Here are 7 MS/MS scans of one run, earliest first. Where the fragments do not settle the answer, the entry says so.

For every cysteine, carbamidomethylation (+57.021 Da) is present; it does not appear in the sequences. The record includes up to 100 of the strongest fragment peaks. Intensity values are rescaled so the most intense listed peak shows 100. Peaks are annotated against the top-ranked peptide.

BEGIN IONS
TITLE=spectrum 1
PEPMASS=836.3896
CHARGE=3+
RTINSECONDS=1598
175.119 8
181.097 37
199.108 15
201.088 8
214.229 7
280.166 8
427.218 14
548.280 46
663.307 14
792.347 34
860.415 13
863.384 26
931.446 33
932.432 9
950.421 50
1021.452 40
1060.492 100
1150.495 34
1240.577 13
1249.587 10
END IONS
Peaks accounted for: 175.119: y_1 +R, 548.280: y_5, 663.307: y_6 +N(deam), 792.347: y_7 +E, 863.384: y_8 +A, 950.421: y_9 +S, 1021.452: y_10 +A, 1150.495: y_11 +E, 860.415: b_8, 931.446: b_9 +A, 1060.492: b_10 +E, 1240.577: b_12-H2O, 181.097: internal PT-H2O, 199.108: internal PT, 201.088: internal AE, 427.218: internal EPTV
Candidate peptides:
* STGERDTIAEPTVEASAEN(deam)GTTNR - 98%
Precursor error: +2.0 ppm

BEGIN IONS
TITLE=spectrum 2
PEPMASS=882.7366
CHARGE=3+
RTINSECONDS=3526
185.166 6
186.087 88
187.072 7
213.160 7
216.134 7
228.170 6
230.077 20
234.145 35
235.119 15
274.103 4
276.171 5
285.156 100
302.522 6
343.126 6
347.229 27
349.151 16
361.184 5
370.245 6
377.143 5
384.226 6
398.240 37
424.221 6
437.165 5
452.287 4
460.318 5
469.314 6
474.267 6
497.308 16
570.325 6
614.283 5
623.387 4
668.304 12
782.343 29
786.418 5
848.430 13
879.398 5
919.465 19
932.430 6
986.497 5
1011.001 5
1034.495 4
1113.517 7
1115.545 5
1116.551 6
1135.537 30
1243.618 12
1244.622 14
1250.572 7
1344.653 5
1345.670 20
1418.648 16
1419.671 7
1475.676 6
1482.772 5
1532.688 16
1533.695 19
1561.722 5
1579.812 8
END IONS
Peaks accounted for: 361.184: y_3 +ADR, 474.267: y_4 +I, 848.430: y_7 +TSW, 919.465: y_8 +A, 1034.495: y_9 +D, 1135.537: y_10 +T, 1250.572: y_11 +D, 1418.648: y_13 +PA, 1475.676: y_14 +G, 1532.688: y_15 +G, 932.430: y_18 2+ +PPH, 230.077: b_3 +DGG, 377.143: b_4 +F, 668.304: b_6 +KY, 782.343: b_7 +N, 879.398: b_8 +P, 1113.517: b_10 +PH, 614.283: b_12 2+ +GG, 349.151: a_4, 1533.695: y_15 13C
Candidate peptides:
* DGGFKYNPPHGGPADTDATSWIADR with an M+1 precursor - 99%

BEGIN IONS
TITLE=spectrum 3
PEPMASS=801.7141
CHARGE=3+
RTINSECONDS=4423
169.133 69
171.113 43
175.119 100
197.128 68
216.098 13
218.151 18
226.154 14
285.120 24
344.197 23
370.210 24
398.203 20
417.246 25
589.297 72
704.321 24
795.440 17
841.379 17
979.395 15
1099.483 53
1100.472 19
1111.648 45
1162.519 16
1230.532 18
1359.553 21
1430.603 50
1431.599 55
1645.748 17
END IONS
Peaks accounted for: 175.119: y_1 +R, 417.246: y_3 +LE, 589.297: y_5 +GD, 704.321: y_6 +N(deam), 841.379: y_7 +H, 1099.483: y_10 +SGN, 1230.532: y_11 +M, 1359.553: y_12 +E, 1430.603: y_13 +A, 171.113: b_2 +IG, 398.203: b_5-H2O, 169.133: internal PV-CO, 197.128: internal PV, 216.098: internal GTG, 344.197: internal PVF, 1431.599: y_13 13C
Candidate peptides:
* IGTGSPVFTIAEMSGNHN(deam)GDLER - 90%
Precursor error: +1.3 ppm

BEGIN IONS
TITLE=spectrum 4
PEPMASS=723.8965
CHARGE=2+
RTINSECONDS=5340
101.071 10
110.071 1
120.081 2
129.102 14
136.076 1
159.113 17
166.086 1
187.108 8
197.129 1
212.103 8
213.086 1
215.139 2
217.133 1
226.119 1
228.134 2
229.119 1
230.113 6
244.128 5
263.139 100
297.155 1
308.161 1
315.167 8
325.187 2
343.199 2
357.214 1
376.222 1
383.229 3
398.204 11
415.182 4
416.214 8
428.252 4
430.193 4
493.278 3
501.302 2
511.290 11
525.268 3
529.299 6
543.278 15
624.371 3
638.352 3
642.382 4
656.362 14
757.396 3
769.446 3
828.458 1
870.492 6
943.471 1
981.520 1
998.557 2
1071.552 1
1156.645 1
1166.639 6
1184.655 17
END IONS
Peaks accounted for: 166.086: y_1 +F, 263.139: y_2 +P, 376.222: y_3 +I, 187.108: b_2 +SV, 315.167: b_3 +Q, 416.214: b_4 +T, 529.299: b_5 +L, 642.382: b_6 +I, 757.396: b_7 +D, 828.458: b_8 +A, 943.471: b_9 +D, 1071.552: b_10 +K, 1184.655: b_11 +I, 297.155: b_3-H2O, 398.204: b_4-H2O, 511.290: b_5-H2O, 624.371: b_6-H2O, 1166.639: b_11-H2O, 159.113: a_2, 501.302: a_5, 197.129: internal TL-H2O, 212.103: internal QT-H2O, 215.139: internal TL, 228.134: internal VQ, 229.119: internal ID, 230.113: internal QT, 244.128: internal DK, 325.187: internal QTL-H2O, 343.199: internal QTL, 357.214: internal DKI, 415.182: internal IDAD, 428.252: internal ADKI, 430.193: internal DADK, 101.071: Q immonium, 120.081: F immonium
Candidate peptides:
* SVQTLIDADKIPF - 99%
Precursor error: +1.3 ppm
Protein: Triosephosphate isomerase (tpiA, A0AAJ5VDT3)
Location: 57-69
Specificity: one end was not made by the enzyme

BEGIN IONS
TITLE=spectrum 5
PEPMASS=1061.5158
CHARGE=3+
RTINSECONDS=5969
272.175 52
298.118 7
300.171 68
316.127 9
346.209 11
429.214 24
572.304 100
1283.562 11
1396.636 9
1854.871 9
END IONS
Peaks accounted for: 346.209: y_4, 572.304: y_6 +PE, 1854.871: y_17, 300.171: b_2 +IW, 429.214: b_3 +E, 272.175: a_2
Candidate peptides:
* IWEWDQSAVVIGSFQSYRNEVDPEGAAK with an M+1 precursor - 45%
* IWEWNESAVVIGSFQSYRNEVDPEGAAK with an M+1 precursor - 15%
The evidence is split between these peptides.

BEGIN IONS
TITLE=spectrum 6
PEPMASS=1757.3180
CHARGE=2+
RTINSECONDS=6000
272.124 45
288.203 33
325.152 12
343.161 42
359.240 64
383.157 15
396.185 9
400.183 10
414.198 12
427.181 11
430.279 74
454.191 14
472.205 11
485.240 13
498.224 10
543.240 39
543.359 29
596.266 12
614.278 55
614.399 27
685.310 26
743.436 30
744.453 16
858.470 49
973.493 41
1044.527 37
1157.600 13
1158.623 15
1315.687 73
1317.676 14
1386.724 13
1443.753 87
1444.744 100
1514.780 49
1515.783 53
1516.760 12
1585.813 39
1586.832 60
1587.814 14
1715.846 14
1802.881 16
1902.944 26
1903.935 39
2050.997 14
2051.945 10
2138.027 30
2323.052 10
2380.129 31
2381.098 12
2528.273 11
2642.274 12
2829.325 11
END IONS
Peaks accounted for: 288.203: y_2 +LR, 359.240: y_3 +A, 430.279: y_4 +A, 543.359: y_5 +L, 614.399: y_6 +A, 743.436: y_7 +E, 858.470: y_8 +D, 973.493: y_9 +D, 1044.527: y_10 +A, 1157.600: y_11 +L, 1315.687: y_13 +GT, 1386.724: y_14 +A, 1443.753: y_15 +G, 1514.780: y_16 +A, 1585.813: y_17 +A, 1902.944: y_20 +TSE, 272.124: b_3 +AAE, 343.161: b_4 +A, 472.205: b_5 +E, 543.240: b_6 +A, 614.278: b_7 +A, 685.310: b_8 +A, 325.152: b_4-H2O, 454.191: b_5-H2O, 596.266: b_7-H2O, 1515.783: y_16 13C, 1903.935: y_20 13C
Candidate peptides:
* AAEAEAAAGEDFGGQSFTSEAAGAGTLADDEALAALR with an M+2 precursor - 95%

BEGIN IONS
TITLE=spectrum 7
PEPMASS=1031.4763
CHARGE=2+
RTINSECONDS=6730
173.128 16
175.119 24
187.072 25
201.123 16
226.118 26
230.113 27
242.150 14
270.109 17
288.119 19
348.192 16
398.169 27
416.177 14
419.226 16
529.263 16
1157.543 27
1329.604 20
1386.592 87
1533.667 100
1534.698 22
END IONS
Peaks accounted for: 175.119: y_1 +R, 1157.543: y_10, 1329.604: y_12 +GN(deam), 1386.592: y_13 +G, 1533.667: y_14 +F, 187.072: b_2 +DA, 288.119: b_3 +T, 416.177: b_4 +Q, 529.263: b_5 +I, 270.109: b_3-H2O, 398.169: b_4-H2O, 230.113: internal TQ, 242.150: internal QI
Candidate peptides:
* DATQIFGGN(deam)GFMNEFSVAR - 85%
Precursor error: +5.7 ppm

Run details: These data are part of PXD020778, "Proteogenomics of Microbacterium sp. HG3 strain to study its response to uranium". The sample derives from Microbacterium sp. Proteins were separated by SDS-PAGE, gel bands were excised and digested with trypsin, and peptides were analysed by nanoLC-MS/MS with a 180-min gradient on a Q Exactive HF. Conditions of this sample: strain: HG3. Digestion enzyme: trypsin. Run on Q Exactive HF.